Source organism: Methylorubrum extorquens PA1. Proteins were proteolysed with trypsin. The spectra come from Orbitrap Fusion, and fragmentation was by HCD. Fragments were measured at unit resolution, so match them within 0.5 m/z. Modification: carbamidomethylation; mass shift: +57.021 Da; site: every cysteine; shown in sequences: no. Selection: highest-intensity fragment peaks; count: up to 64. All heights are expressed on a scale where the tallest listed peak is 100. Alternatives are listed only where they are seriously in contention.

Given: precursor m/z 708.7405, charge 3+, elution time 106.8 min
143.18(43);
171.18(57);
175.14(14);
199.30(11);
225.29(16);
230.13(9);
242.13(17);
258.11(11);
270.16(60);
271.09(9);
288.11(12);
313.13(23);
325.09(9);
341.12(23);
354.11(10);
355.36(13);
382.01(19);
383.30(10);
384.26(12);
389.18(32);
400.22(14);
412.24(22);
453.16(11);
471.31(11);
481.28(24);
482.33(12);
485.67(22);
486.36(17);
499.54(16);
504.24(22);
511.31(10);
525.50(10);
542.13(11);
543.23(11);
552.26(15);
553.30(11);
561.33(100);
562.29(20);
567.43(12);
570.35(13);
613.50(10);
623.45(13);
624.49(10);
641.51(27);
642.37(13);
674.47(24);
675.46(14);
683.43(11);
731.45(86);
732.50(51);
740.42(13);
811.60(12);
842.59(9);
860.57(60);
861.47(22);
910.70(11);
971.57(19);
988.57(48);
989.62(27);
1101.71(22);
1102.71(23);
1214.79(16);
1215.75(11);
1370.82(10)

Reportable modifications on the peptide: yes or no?
None.

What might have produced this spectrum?
- GIVAASAAIGVLLQEGIGDTIR (0.99)

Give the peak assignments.
143.18 → a2+
171.18 → b2+
175.14 → y1+
242.13 → a3+
270.16 → b3+
288.11 → y2+
341.12 → b4+
384.26 → a5+
389.18 → y3+
412.24 → b5+
471.31 → a6+
481.28 → b6-H2O+
486.36 → y4-H2O+
504.24 → y4+
552.26 → b7-H2O+
561.33 → y5+
562.29 → y5+ isotope
570.35 → b7+
623.45 → b8-H2O+
641.51 → b8+
642.37 → b8+ isotope
674.47 → y6+
731.45 → y7+
732.50 → y7+ isotope
811.60 → b10+
860.57 → y8+
861.47 → y8+ isotope
910.70 → b11+
971.57 → y9-NH3+
988.57 → y9+
989.62 → y9+ isotope
1101.71 → y10+
1214.79 → y11+
1215.75 → y11+ isotope
1370.82 → y13+